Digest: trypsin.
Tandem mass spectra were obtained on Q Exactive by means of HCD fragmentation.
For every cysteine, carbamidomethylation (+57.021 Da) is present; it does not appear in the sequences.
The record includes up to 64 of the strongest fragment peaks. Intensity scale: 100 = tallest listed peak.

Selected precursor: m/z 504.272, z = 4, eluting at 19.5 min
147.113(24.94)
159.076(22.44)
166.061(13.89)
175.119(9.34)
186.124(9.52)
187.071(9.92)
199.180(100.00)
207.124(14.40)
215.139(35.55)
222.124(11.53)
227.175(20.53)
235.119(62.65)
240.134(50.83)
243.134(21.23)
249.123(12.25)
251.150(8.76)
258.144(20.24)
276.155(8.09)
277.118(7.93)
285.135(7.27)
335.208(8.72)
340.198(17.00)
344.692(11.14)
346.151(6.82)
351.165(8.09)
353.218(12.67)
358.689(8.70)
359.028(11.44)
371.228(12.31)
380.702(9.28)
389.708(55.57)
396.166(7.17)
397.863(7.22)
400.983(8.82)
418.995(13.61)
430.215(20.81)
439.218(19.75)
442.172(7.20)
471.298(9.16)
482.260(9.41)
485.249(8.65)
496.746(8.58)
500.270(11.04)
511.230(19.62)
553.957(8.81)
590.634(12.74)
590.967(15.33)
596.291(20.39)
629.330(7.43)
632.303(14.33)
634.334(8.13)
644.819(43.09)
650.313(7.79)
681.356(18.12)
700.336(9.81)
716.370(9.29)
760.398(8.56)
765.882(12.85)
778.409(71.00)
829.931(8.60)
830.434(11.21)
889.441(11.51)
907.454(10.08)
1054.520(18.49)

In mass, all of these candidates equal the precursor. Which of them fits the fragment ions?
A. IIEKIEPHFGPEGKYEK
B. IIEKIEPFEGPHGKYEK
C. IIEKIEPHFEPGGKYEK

Result: C, IIEKIEPHFEPGGKYEK. Ion types: b and y; matched: 13 for A, 11 for B and 16 for C.

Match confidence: 0.99
Peaks accounted for: 147.113 -> y1+, 186.124 -> int(GK), 199.180 -> a2+, 207.124 -> int(PH-CO), 215.139 -> int(IE-CO), 227.175 -> b2+, 235.119 -> int(PH), 243.134 -> int(IE), 249.123 -> int(FE-CO), 258.144 -> y2-H2O+, 276.155 -> y2+, 277.118 -> int(FE), 285.135 -> int(HF), 340.198 -> int(PGGK), 353.218 -> int(IEK-H2O), 371.228 -> int(IEK), 380.702 -> y7-H2O++, 389.708 -> y7++, 397.863 -> y10+++, 430.215 -> y11+++, 439.218 -> y3+, 500.270 -> int(EKIE), 511.230 -> int(EPHF), 596.291 -> y10++, 632.303 -> int(PGGKYE), 634.334 -> y16+++, 644.819 -> y11++, 681.356 -> y6+, 700.336 -> y12-H2O++, 760.398 -> y7-H2O+, 765.882 -> y13++, 778.409 -> y7+, 829.931 -> y14++, 830.434 -> y14++ iso1, 889.441 -> y8-H2O+, 907.454 -> y8+, 1054.520 -> y9+